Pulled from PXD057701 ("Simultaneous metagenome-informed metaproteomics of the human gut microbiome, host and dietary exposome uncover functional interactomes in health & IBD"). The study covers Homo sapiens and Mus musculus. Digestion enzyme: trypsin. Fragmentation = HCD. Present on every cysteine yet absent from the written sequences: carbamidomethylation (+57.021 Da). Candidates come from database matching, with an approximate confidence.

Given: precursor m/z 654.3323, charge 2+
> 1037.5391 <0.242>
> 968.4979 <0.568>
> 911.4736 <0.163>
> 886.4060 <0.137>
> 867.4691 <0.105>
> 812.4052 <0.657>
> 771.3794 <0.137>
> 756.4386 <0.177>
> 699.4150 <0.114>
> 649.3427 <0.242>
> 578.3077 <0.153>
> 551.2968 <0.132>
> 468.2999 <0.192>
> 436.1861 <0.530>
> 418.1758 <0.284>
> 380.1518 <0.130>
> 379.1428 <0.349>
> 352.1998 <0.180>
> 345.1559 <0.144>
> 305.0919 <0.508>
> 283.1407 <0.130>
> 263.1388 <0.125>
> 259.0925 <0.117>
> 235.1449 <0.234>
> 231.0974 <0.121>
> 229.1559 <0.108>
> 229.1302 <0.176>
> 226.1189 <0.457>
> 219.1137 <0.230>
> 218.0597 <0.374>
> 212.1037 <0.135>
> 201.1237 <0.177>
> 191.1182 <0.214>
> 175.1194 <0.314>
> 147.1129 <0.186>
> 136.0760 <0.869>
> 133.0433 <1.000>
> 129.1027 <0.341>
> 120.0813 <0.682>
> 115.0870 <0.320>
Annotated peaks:
175.12,y1 +R
578.31,y5
649.34,y6 +A
812.41,y7 +Y
911.47,y8 +V
968.50,y9 +G
212.10,b3 +GGP
283.14,internal GPQ
120.08,imm. F
136.08,imm. Y
Assignment: GGPQGVYAFGAQR - almost certain
Modifications: none; Elemental formula: C58H86N18O17; Bonds covered: 7 of 12; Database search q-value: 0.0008; Species: Mus musculus; Order not shown by the fragments: G1-P3, F9-Q12